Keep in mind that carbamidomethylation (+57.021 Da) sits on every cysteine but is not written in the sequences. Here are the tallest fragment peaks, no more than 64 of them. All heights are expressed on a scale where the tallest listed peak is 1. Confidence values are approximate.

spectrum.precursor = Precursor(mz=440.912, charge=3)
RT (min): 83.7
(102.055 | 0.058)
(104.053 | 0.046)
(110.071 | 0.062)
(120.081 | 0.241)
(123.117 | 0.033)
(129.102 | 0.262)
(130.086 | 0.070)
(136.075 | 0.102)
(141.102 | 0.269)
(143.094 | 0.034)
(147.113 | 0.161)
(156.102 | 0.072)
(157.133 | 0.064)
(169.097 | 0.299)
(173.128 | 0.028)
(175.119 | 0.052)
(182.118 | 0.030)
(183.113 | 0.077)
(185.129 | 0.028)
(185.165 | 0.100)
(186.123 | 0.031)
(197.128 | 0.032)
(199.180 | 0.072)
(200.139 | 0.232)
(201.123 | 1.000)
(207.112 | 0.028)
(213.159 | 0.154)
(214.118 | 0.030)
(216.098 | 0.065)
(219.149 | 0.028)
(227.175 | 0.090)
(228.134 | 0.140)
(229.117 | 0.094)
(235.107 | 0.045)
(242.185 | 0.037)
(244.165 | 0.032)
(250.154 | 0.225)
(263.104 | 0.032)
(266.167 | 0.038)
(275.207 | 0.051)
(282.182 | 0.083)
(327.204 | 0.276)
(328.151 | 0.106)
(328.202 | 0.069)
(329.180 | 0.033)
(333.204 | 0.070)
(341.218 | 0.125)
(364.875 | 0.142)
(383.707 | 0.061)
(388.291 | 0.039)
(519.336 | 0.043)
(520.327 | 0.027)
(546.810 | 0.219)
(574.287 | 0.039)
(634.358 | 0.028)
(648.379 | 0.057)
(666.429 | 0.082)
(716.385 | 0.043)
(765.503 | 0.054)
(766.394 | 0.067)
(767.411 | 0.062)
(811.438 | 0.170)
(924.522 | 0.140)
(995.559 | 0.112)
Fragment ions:
y1+ +K	147.113
y2+ +K	275.207
y3+ +L	388.291
y4+ +M	519.336
y5+ +E	648.379
y6+ +Y	811.438
y7+ +I	924.522
y8+ +A	995.559
y9++ +P	546.810
y9+++	364.875
b2+ +DI	229.117
y1-H2O+	129.102
y1-NH3+	130.086
a2+	201.123
IPA internal	282.182
PAIYE internal	574.287
immonium E	102.055
immonium M	104.053
immonium Y	136.075
Leading candidate: DIPAIYEMLKK - high
Modifications: none; Monoisotopic mass: 1319.7159 Da

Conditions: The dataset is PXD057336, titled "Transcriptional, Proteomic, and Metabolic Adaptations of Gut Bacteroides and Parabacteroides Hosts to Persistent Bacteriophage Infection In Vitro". Digest: trypsin. Tandem mass spectra were obtained on Orbitrap Exploris 480 by means of HCD fragmentation.